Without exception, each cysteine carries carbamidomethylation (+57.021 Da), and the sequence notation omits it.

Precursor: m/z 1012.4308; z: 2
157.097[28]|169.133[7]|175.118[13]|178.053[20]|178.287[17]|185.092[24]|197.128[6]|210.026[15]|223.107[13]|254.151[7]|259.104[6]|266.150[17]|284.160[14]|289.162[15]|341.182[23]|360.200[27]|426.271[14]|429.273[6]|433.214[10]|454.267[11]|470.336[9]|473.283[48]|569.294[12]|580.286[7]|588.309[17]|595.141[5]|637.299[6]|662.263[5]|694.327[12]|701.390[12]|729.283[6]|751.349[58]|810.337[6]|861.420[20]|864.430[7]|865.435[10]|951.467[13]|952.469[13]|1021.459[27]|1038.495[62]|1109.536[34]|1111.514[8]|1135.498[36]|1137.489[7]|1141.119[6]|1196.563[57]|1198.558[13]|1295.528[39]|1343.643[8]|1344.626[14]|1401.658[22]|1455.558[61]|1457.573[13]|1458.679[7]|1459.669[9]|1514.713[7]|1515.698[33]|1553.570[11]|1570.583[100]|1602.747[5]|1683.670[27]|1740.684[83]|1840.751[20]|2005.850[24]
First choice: SPVGLDCCNCCLDLANR - very high, 99%
Monoisotopic mass: 2022.8380 Da
Precursor mass error: +4.5 ppm
Explained intensity: 54%
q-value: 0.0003
Fragment matches:
mz,ion
157.097,a2
169.133,internal-PV-28
175.118,y1
185.092,b2
197.128,internal-PV
254.151,internal-PVG
266.150,b3-18
284.160,b3
289.162,y2
341.182,b4
360.200,y3
426.271,a5
454.267,b5
473.283,y4
569.294,b6
588.309,y5
595.141,internal-CCNC
701.390,y6
861.420,y7
1021.459,y8
1135.498,y9
1295.528,y10
1455.558,y11
1553.570,y12-17
1570.583,y12
1683.670,y13
1740.684,y14

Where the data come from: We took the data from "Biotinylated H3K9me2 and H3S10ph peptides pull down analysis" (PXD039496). The origin of the sample is Mus musculus. Sample conditions: strain: EGFP-SSC cell line; material: spermatogonial stem cell lysate; treatment: H3S10ph peptide bait; time: 48 h differentiation co-culture; extract: biotin-streptavidin peptide pull-down, on-bead digest. The proteins had been digested by trypsin. For these measurements the instrument was Orbitrap Fusion Lumos. Processing: isotope clusters collapsed and converted to charge 1; other peaks left as measured.